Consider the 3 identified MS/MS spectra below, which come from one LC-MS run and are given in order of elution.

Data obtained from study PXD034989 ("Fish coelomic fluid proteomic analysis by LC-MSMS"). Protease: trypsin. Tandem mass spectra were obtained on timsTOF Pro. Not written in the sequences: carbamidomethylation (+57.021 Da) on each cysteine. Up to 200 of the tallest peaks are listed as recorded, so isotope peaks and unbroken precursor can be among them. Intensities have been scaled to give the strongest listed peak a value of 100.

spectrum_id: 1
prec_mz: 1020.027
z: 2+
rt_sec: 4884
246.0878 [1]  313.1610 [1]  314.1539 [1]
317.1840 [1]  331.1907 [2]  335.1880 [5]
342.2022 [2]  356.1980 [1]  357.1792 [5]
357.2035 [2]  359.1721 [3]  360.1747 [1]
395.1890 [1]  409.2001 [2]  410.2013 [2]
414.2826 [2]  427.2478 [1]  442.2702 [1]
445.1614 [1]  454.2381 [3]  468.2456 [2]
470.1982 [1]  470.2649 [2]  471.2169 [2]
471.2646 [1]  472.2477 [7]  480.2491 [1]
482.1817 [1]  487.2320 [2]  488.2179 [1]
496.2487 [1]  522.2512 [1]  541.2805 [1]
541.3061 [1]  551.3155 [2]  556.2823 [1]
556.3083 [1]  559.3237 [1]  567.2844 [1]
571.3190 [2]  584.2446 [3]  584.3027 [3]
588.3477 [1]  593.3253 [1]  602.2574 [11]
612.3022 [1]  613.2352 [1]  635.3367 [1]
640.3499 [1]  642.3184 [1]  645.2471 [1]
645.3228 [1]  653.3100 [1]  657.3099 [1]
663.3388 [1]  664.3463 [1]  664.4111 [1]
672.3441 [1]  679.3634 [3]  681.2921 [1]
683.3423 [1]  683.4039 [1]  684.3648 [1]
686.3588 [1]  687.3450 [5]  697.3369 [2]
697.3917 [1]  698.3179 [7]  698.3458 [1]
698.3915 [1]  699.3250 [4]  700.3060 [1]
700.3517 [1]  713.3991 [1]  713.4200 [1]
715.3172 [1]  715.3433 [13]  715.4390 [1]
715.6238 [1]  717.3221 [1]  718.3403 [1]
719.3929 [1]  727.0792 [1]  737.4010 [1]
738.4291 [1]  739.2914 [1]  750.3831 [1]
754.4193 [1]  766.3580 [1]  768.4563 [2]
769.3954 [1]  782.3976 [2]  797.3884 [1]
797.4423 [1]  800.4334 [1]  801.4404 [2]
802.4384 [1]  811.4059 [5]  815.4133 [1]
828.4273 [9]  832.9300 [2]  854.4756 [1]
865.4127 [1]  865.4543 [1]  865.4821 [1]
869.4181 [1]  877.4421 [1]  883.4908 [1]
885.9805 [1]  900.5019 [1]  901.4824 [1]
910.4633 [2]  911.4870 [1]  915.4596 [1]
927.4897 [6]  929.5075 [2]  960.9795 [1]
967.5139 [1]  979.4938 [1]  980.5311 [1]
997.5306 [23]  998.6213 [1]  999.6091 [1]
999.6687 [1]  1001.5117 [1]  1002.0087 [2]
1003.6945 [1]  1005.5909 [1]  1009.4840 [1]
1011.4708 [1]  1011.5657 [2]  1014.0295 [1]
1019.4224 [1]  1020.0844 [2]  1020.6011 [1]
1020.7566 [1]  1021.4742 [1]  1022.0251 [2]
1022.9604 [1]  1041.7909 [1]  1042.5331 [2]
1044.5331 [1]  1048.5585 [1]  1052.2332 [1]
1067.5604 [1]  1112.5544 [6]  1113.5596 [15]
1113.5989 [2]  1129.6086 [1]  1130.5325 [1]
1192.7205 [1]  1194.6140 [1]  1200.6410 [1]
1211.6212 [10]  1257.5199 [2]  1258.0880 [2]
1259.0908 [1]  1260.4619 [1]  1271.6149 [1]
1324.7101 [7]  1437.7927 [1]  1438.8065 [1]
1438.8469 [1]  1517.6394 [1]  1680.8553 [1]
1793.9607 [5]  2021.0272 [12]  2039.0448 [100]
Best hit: MNLQDLLVDPETVVHSTK
Chance of being right: 99%
Assignments: b2 = 246.09, y3-H2O = 317.18, y3 = 335.19, int. DLL = 342.20, b3 = 359.17, b3 isotope = 360.17, y4-H2O = 454.24, b4-NH3 = 470.20, int. NLQD = 471.22, y4 = 472.25, b4 = 487.23, y5 = 571.32, b5-H2O = 584.24, b5 = 602.26, a6 = 687.35, b6-H2O = 697.34, b6-NH3 = 698.32, b6-H2O isotope = 698.35, b6-NH3 isotope = 699.33, b6 = 715.34, y13 2+ = 719.39, a7 = 800.43, b7-NH3 = 811.41, b7 = 828.43, b8-NH3 = 910.46, b8 = 927.49, y9 = 997.53, b9 = 1042.53, y10 = 1112.55, y11 = 1211.62, y12 = 1324.71, y13 = 1437.79, y15 = 1680.86, y16 = 1793.96, parent = 2039.04

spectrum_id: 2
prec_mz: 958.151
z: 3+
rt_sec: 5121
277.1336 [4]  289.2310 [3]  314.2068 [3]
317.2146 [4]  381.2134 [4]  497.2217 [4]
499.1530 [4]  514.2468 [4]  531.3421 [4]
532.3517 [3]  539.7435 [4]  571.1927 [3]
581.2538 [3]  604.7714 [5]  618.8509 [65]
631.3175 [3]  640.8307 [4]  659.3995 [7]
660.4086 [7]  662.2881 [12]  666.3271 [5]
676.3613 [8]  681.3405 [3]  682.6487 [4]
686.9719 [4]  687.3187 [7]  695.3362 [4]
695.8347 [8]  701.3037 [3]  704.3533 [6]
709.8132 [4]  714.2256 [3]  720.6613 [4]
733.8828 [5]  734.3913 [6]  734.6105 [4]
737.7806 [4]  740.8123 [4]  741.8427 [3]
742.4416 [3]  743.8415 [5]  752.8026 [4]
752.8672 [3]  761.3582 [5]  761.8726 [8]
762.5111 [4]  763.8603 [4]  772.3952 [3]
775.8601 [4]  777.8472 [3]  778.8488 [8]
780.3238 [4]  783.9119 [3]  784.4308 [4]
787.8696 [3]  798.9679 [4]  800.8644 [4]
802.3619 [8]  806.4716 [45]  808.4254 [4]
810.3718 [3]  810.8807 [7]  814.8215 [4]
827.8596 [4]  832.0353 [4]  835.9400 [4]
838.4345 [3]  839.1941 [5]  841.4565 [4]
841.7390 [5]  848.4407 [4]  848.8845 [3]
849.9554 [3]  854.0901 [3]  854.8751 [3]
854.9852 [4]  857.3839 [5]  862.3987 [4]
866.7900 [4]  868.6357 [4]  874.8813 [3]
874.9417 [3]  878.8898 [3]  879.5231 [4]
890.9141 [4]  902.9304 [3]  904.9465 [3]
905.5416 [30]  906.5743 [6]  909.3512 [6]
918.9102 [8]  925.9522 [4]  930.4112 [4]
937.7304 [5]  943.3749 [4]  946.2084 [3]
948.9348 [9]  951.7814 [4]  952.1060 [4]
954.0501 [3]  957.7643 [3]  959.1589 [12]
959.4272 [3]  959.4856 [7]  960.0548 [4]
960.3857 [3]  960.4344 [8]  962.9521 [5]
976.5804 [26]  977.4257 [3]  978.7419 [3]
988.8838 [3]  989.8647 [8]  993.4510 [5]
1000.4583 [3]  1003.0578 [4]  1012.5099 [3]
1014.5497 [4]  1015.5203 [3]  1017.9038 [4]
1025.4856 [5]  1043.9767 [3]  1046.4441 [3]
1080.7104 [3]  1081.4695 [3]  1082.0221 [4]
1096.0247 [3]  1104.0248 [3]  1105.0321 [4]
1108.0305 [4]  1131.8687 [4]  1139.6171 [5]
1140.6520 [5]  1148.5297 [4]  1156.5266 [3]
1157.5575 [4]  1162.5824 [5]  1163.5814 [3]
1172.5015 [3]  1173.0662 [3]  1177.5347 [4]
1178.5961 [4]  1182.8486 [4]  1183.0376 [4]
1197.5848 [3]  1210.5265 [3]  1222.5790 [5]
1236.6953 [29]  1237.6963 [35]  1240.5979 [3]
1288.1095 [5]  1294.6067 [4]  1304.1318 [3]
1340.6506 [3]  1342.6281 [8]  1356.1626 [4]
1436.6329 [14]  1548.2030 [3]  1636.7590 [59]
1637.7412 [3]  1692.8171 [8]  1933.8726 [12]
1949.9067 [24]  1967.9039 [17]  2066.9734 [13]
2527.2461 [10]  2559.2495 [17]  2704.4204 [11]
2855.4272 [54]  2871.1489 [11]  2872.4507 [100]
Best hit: SIIPHPYGPSEQTNDPYAVFQTLGLK
Chance of being right: 90%
Assignments: b3 = 314.21, y3 = 317.21, y5 = 531.34, y11 2+ = 618.85, y6 = 659.40, y12 2+ = 676.36, b13-H2O 2+ = 695.34, b13-NH3 2+ = 695.83, b13 2+ = 704.35, b14-NH3 2+ = 752.87, b14 2+ = 761.36, y14 2+ = 783.91, y7 = 806.47, b7 = 808.43, b15-NH3 2+ = 810.37, y8 = 905.54, b17 2+ = 948.93, y9 = 976.58, b19-NH3 2+ = 1025.49, b11 = 1178.60, y22-H2O 2+ = 1222.58, y11 = 1236.70, y11 isotope = 1237.70, b15 = 1636.76, b18-H2O = 1949.91, b18 = 1967.90, b19 = 2066.97, y23 = 2559.25, parent = 2872.45

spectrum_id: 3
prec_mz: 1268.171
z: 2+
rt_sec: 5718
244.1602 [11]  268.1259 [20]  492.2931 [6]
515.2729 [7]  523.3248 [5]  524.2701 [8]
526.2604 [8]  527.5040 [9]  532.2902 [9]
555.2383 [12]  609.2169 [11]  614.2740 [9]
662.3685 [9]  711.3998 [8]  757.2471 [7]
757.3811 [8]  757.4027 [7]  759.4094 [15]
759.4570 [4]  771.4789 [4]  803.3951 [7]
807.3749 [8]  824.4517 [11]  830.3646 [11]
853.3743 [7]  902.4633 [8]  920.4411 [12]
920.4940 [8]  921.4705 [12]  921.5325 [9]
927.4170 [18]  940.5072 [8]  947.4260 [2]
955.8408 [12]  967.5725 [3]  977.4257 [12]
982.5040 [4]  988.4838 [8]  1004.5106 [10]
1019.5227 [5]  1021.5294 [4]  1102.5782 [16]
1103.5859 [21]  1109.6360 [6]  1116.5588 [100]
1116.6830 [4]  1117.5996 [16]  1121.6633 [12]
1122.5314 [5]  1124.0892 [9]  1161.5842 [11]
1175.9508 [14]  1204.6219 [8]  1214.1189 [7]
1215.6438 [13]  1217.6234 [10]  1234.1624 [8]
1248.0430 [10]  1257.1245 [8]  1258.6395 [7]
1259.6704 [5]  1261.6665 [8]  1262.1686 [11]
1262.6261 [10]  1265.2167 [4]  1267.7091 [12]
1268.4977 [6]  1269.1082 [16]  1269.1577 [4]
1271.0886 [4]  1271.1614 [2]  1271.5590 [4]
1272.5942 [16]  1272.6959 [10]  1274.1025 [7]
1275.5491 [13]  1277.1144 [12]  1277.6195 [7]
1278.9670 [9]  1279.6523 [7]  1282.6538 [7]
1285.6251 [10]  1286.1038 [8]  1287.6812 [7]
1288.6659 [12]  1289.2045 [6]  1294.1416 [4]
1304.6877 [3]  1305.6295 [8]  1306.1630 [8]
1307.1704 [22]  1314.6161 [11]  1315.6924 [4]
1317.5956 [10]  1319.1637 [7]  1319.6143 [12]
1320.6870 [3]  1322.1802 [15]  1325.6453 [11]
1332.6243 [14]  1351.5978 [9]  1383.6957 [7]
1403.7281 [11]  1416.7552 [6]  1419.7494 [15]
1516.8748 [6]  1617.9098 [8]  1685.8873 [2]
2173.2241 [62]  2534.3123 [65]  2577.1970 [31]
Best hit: NLLSDTLYTVTVVPVYPEGEGLR
Chance of being right: 90%
Assignments: b5-NH3 = 526.26, y7 = 757.38, b7 = 757.40, b8-H2O = 902.46, y8 = 920.44, b9-NH3 = 1004.51, y9 = 1019.52, b9 = 1021.53, b10-H2O = 1102.58, b10-H2O isotope = 1103.59, y10 = 1116.56, b11-NH3 = 1204.62, y11 = 1215.64, parent-NH3 2+ = 1259.67, b12 = 1320.69, b13 = 1419.75